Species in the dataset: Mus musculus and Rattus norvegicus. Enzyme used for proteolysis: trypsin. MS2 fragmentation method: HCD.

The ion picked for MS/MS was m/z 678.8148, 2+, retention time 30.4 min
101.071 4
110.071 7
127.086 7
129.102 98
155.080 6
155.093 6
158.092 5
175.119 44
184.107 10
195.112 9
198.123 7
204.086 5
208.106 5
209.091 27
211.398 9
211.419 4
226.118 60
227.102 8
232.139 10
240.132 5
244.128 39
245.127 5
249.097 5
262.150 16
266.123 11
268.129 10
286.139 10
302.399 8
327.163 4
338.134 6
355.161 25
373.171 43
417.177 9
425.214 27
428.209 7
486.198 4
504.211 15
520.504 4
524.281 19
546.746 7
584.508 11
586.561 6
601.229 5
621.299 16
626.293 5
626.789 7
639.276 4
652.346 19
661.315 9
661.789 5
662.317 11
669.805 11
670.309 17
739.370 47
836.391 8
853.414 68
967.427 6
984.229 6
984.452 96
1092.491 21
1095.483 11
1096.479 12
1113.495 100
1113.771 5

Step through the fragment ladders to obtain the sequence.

From precursor m/z 678.8148 and charge 2+, the neutral mass comes to 1355.615 Da.

Start at 19.018 (water plus a proton) and follow the y series from the C-terminus:
y1 175.119: +156.101 = R
y2 262.150: +87.031 = S
y3 425.214: +163.064 = Y
y4 524.281: +99.067 = V
y5 652.346: +128.065 = Q
y6 739.370: +87.024 = S
y7 853.414: +114.044 = N
y8 984.452: +131.038 = M
y9 1113.495: +129.043 = E
Subtract the last y ion from the whole peptide (MH+): 243.13 = a gap that fits D + K, or R + S (order open)

Beginning at a proton (1.007), read the b ions from the N-terminus:
b2 244.128: +243.121 = a gap that fits D + K, or G + W, or R + S (order open)
b3 373.171: +129.043 = E
b4 504.211: +131.040 = M
b ion 1095.483: +591.272 = an unread stretch
Subtracting water and the last b ion from MH+: 243.13 = a gap that fits D + K, or R + S (order open)

What the steps support is {243.121}EMNSQVYSR; they leave the rest open.

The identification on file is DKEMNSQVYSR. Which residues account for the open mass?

DK weighs 243.122, for the gap of 243.121.
Whole peptide: calculated 1355.614 Da, measured 1355.615.

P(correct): 99%
Peak labels: 175.119 -> y1 +R | 262.150 -> y2 +S | 425.214 -> y3 +Y | 524.281 -> y4 +V | 652.346 -> y5 +Q | 739.370 -> y6 +S | 853.414 -> y7 +N | 984.452 -> y8 +M | 1113.495 -> y9 +E | 621.299 -> y10^2 +K | 244.128 -> b2 +DK | 373.171 -> b3 +E | 504.211 -> b4 +M | 417.177 -> b7^2 +NSQ | 1095.483 -> b9 +VY | 158.092 -> y1-17 | 245.127 -> y2-17 | 836.391 -> y7-17 | 967.427 -> y8-17 | 1096.479 -> y9-17 | 226.118 -> b2-18 | 227.102 -> b2-17 | 355.161 -> b3-18 | 486.198 -> b4-18 | 601.229 -> b5-17 | 669.805 -> precursor-18^2 | 101.071 -> imm. Q | 670.309 -> precursor-18^2+i